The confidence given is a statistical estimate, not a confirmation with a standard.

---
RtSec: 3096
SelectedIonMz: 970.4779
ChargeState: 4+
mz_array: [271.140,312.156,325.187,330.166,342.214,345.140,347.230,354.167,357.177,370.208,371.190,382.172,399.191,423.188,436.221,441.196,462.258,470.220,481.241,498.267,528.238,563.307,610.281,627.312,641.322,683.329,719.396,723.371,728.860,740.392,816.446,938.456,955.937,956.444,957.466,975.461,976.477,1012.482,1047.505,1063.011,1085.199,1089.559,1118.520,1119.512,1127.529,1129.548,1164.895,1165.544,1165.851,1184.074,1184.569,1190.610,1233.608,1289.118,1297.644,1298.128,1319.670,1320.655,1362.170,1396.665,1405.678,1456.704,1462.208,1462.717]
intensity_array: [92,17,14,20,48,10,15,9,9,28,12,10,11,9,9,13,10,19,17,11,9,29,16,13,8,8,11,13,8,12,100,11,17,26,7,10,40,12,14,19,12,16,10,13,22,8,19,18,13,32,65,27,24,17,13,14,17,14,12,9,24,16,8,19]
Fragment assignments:
y3 +ISK 347.230
y4 +D 462.258
y5 +T 563.307
y7 +GV 719.396
y8 +P 816.446
y9 +C[Carbamidomethyl] 976.477
y10 +L 1089.559
y11 +T 1190.610
y12 +E 1319.670
y13 +H 1456.704
y13 2+ 728.860
y17 2+ 955.937
y18 2+ +L 1012.482
y19 2+ +T 1063.011
y20 2+ +E 1127.529
y21 2+ +L 1184.074
y22 2+ +V 1233.608
y23 2+ +Q 1297.644
y24 2+ +E 1362.170
y25 2+ +S 1405.678
y26 2+ +L 1462.208
b3 +VGN 271.140
b4 +V 370.208
b5 +Q 498.267
b6 +E 627.312
b7 +L 740.392
y20-H2O 2+ 1118.520
y23-NH3 2+ 1289.118
b5-NH3 481.241
b6-NH3 610.281
b7-NH3 723.371
b9-H2O 938.456
b13-NH3 1396.665
a4 342.214
ELS-H2O internal 312.156
ELS internal 330.166
SEQ internal 345.140
VQE internal 357.177
QEL internal 371.190
y17 2+ isotope 956.444
y21 2+ isotope 1184.569
y26 2+ isotope 1462.717
Possible peptides:
1. VGNVQELSELSEQVLETLHDAMHETLC[Carbamidomethyl]PGVTDISK [99%]
Modifications: carbamidomethylation on C27 | Elemental formula: C164H268N44O60S2 | Matched intensity: 78% | Bonds covered: 25 of 34 | Observed mass: 3877.882 Da

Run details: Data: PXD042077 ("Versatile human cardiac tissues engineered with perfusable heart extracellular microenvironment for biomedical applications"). organism=Sus scrofa domesticus. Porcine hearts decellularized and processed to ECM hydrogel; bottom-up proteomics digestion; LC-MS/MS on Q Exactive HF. Recorded for this sample: material: decellularized heart extracellular matrix hydrogel. Proteolytic enzyme: trypsin. Measured on Q Exactive HF (HCD).